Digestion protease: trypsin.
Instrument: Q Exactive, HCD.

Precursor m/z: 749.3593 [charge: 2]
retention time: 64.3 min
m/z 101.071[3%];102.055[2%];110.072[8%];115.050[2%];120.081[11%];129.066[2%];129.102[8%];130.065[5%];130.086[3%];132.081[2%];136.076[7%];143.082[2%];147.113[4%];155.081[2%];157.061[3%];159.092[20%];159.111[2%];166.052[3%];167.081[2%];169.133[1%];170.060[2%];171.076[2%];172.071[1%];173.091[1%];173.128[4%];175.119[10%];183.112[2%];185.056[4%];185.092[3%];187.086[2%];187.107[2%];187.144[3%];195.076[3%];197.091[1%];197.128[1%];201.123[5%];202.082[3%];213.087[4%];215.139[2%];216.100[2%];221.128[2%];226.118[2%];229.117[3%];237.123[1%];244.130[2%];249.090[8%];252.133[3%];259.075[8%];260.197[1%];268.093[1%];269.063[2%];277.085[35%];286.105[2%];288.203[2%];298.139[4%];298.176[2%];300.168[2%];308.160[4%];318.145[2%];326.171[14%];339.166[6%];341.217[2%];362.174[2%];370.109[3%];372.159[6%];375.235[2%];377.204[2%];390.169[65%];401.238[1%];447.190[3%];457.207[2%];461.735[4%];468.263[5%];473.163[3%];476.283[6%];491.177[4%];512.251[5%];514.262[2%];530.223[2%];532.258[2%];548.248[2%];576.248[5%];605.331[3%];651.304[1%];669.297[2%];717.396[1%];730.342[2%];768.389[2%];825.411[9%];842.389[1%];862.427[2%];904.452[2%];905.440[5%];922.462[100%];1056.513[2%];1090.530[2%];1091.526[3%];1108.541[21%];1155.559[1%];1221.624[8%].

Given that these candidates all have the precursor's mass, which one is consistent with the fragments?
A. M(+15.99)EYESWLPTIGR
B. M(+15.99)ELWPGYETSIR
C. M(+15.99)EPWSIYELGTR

B = M(+15.99)ELWPGYETSIR. b and y ions with a match: 3 for A, 14 for B and 3 for C.

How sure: confident
Marked peaks: 175.119 (y(1) +R) | 288.203 (y(2) +I) | 375.235 (y(3) +S) | 476.283 (y(4) +T) | 605.331 (y(5) +E) | 768.389 (y(6) +Y) | 825.411 (y(7) +G) | 922.462 (y(8) +P) | 461.735 (y(8)++) | 1108.541 (y(9) +W) | 1221.624 (y(10) +L) | 277.085 (b(2) +M(+15.99)E) | 390.169 (b(3) +L) | 576.248 (b(4) +W) | 904.452 (y(8)-H2O) | 905.440 (y(8)-NH3) | 1090.530 (y(9)-H2O) | 213.087 (b(2)-CH4SO) | 259.075 (b(2)-H2O) | 326.171 (b(3)-CH4SO) | 372.159 (b(3)-H2O) | 512.251 (b(4)-CH4SO) | 249.090 (a(2)) | 362.174 (a(3)) | 155.081 (internal PG) | 173.128 (internal SI-CO) | 183.112 (internal SI-H2O) | 201.123 (internal SI) | 300.168 (internal LW) | 318.145 (internal PGY) | 447.190 (internal PGYE) | 102.055 (immonium E) | 136.076 (immonium Y) | 159.092 (immonium W) | 1091.526 (y(9)-H2O M+1)